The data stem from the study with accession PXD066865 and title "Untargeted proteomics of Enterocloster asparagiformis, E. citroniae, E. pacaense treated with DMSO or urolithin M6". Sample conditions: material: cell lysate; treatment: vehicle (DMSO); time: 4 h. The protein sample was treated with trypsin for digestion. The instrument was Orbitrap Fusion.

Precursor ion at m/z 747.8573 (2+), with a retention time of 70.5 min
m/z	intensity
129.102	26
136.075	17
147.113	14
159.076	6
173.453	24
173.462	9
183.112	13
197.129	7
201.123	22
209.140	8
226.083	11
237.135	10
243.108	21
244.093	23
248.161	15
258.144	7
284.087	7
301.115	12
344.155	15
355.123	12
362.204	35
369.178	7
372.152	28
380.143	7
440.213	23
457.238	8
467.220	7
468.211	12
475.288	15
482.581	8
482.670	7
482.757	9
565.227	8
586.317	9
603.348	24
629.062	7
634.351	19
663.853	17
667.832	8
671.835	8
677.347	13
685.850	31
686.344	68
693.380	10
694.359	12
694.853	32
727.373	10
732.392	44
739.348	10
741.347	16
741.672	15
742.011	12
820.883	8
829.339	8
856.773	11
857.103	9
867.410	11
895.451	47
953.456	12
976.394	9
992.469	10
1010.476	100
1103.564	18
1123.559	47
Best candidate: AGNELDYEQINTK (confidence 99%)
Formula: C63H99N17O25; Precursor mass error: +0.2 ppm; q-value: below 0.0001; Organism: [Clostridium] asparagiforme; Measured neutral mass: 1493.700 Da; Order not fixed by the main ion series: A1-N3
Ion assignments:
| m/z | ion |
|---|---|
| 129.102 | y1-H2O |
| 136.075 | Imm-Y |
| 147.113 | y1 |
| 226.083 | b3-NH3 |
| 243.108 | b3 |
| 244.093 | int NE |
| 248.161 | y2 |
| 301.115 | int GNE |
| 344.155 | a4 |
| 355.123 | b4-NH3 |
| 362.204 | y3 |
| 372.152 | b4 |
| 457.238 | int QINT |
| 467.220 | b5-H2O |
| 468.211 | b5-NH3 |
| 475.288 | y4 |
| 586.317 | y5-NH3 |
| 603.348 | y5 |
| 732.392 | y6 |
| 739.348 | parent-NH3^2+ |
| 895.451 | y7 |
| 992.469 | y8-H2O |
| 1010.476 | y8 |
| 1123.559 | y9 |